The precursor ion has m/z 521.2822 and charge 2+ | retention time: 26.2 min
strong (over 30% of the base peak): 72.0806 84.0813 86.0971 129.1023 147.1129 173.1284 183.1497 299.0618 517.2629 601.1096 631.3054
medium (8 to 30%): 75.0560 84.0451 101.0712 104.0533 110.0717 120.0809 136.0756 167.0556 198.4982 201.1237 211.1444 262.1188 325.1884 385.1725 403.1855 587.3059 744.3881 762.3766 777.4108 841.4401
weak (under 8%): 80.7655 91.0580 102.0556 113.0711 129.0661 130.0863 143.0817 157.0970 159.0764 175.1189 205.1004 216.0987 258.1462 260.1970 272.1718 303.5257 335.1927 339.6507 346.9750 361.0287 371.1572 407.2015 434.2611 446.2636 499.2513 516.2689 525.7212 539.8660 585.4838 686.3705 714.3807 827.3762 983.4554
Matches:
1. TVPINPSGEK | very high, 99%
Modified residues: none
Calculated monoisotopic mass: 1040.5502 Da
Error: -0.4 ppm
Share of listed intensity explained: 60%
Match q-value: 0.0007
Observed mass: 1040.550 Da
Annotated peaks:
mz,ion
86.0971,imm(L/I)
173.1284,a(2)
72.0806,imm(V)
631.3054,y(6)
129.1023,y(1)-H2O
147.1129,y(1)
84.0813,imm(K-NH3)
517.2629,y(5)
183.1497,PI-CO internal
201.1237,b(2)
841.4401,y(8)
403.1855,y(4)-NH3
84.0451,imm(E-H2O)
744.3881,y(7)
211.1444,PI internal
325.1884,PIN internal
130.0863,y(1)-NH3
499.2513,y(5)-H2O
102.0556,imm(E)
371.1572,PSGE internal
258.1462,y(2)-H2O

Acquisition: The analysed material came from Schistosoma mansoni. The sample: material: esophageal fragment; time: adult, 45 days after mouse infection. Digest: trypsin.